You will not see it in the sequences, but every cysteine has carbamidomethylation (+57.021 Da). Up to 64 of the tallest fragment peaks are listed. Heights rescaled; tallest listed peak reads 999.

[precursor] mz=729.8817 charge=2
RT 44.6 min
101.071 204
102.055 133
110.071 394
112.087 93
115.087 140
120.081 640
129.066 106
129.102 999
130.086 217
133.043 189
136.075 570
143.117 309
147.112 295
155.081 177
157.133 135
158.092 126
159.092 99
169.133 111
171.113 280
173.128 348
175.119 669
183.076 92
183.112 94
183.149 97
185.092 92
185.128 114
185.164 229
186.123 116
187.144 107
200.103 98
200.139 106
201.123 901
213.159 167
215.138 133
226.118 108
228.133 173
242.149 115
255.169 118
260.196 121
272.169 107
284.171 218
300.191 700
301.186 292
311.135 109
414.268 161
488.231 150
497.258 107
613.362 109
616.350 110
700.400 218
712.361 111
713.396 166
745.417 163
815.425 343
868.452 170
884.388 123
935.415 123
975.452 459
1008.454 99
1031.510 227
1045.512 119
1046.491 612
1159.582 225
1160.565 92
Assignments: y1 +K = 147.112, y3 +GP = 301.186, y4 +I = 414.268, y7 +AGA = 613.362, y8 +S = 700.400, y9 +D = 815.425, y10 +C = 975.452, y10(2+) = 488.231, y11 +A = 1046.491, y12 +I = 1159.582, b2 +SL = 201.123, b3 +V = 300.191, y1-H2O = 129.102, y1-NH3 = 130.086, b2-H2O = 183.112, a2 = 173.128, internal AGA = 200.103, internal GAI = 242.149, imm C(cam) = 133.043
Putative peptide: SLVIACDSAGAIGPK (prob. 0.99)
PTMs: only the fixed ones
Molecular formula: C62H107N17O21S
Theoretical neutral mass: 1457.7548 Da
Backbone bonds with an ion: 10 of 14
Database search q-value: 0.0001
Residues whose order the peaks leave open: S1-L2, A9-A11, G13-P14

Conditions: Species: Moorella thermoacetica ATCC 39073. Sample conditions: strain: ATCC 39073; material: spores; treatment: sporulation at 55 °C; medium: meat liver agar; extract: total spore protein extract. The proteins had been digested by trypsin. Instrument used: Exactive Plus. Fragmentation used: HCD.